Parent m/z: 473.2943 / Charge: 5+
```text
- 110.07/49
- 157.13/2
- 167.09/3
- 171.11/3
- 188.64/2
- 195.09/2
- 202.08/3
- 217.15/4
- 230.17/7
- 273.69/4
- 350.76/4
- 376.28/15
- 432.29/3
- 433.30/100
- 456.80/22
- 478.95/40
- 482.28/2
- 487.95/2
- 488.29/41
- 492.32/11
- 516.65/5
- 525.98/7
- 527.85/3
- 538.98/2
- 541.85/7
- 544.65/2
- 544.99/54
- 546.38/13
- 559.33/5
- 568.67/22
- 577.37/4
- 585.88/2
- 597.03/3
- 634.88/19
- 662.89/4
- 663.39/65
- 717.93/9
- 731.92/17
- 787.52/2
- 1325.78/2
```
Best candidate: (tmt)-IK(tmt)PDAVADGHIGAILGK(tmt)
Probability: 0.99
Mods: a TMT 6/10/11-plex tag on the N-terminus, a TMT 6/10/11-plex tag on K2 and a TMT 6/10/11-plex tag on K17
Calculated mass: 2361.4353 Da
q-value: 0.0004
Precursor neutral mass: 2361.435 Da
Cleavage: one end was not made by the enzyme
Order not shown by the fragments: I1-K2, P3-D4
Fragment ions: [(110.07, "H immonium"), (167.09, "internal-GH-CO"), (171.11, "internal-AV"), (188.64, "y1²⁺"), (195.09, "internal-GH"), (217.15, "y2²⁺"), (230.17, "intact tag"), (273.69, "y3²⁺"), (350.76, "b2²⁺"), (376.28, "y1"), (433.30, "y2"), (456.80, "b4²⁺"), (488.29, "b10³⁺"), (492.32, "b5²⁺"), (525.98, "b11³⁺"), (541.85, "b6²⁺"), (544.99, "b12³⁺"), (546.38, "y3"), (568.67, "b13³⁺"), (577.37, "b7²⁺"), (634.88, "b8²⁺"), (663.39, "b9²⁺"), (731.92, "b10²⁺"), (787.52, "y6"), (1325.78, "b9")]

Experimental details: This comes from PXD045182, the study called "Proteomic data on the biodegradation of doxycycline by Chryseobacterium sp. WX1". Taxon: Chryseobacterium sp. P567. Digestion enzyme: trypsin. The mass spectrometer used was Orbitrap Exploris 480, with HCD as the fragmentation method.